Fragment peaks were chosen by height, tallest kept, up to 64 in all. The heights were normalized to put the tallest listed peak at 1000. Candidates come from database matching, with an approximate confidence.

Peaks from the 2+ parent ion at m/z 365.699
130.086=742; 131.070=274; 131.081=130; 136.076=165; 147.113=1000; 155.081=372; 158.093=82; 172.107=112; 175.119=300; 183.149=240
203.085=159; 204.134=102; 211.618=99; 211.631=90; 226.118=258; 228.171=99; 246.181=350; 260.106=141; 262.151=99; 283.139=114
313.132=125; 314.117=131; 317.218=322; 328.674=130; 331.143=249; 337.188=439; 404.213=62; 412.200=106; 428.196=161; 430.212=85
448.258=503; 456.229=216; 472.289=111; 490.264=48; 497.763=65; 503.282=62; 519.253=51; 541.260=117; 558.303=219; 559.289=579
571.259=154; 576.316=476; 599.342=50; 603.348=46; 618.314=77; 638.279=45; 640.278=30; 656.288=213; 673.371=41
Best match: GPQMAVK, 99%
Intensity explained: 63%
Backbone bonds with an ion: 6 of 6
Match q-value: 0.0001
Species: Mus musculus
Residues the ladder does not order: none
Matched peaks:
147.11 → y1
246.18 → y2
317.22 → y3
448.26 → y4
576.32 → y5
673.37 → y6
337.19 → y6++
155.08 → b2
283.14 → b3
130.09 → y1-NH3
228.17 → y2-H2O
559.29 → y5-NH3
328.67 → y6-NH3++
203.09 → MA internal
226.12 → PQ internal
260.11 → QM internal
331.14 → QMA internal
428.20 → PQMA internal
430.21 → QMAV internal

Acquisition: The sample derives from Mus musculus. Sample conditions: strain: AML12; material: hepatocyte cell line cells; genotype: doxycycline-inducible Uhrf2-BioID; treatment: doxycycline + MG-132; dose: doxycycline 10 ug/ml, MG-132 5 uM; medium: DMEM, 10% FBS, 1% penicillin/streptomycin, 50 uM biotin; extract: streptavidin pull-down of biotinylated proteins. Digestion enzyme: trypsin. Instrument for these spectra: Q Exactive HF.